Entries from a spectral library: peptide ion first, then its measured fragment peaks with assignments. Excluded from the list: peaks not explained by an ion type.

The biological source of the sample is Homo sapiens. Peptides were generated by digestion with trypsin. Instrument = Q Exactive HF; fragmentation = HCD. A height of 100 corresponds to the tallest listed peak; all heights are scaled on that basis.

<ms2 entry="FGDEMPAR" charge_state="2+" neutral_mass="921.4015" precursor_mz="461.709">
<msms>
  <pt mz="102.055" intensity="14" annotation="imm. E"/>
  <pt mz="112.087" intensity="5" annotation="imm. R-NH3"/>
  <pt mz="120.081" intensity="100" annotation="imm. F"/>
  <pt mz="175.119" intensity="36" annotation="y_1+"/>
  <pt mz="177.102" intensity="8" annotation="a_2+"/>
  <pt mz="205.097" intensity="10" annotation="b_2+"/>
  <pt mz="246.155" intensity="6" annotation="y_2+"/>
  <pt mz="320.125" intensity="6" annotation="b_3+"/>
  <pt mz="326.184" intensity="6" annotation="y_3-NH3+"/>
  <pt mz="343.208" intensity="12" annotation="y_3+"/>
  <pt mz="421.173" intensity="5" annotation="a_4+"/>
  <pt mz="449.167" intensity="6" annotation="b_4+"/>
  <pt mz="474.249" intensity="10" annotation="y_4+"/>
  <pt mz="603.291" intensity="8" annotation="y_5+"/>
  <pt mz="718.315" intensity="10" annotation="y_6+"/>
  <pt mz="775.338" intensity="20" annotation="y_7+"/>
</msms>
</ms2>
Conf.: 0.99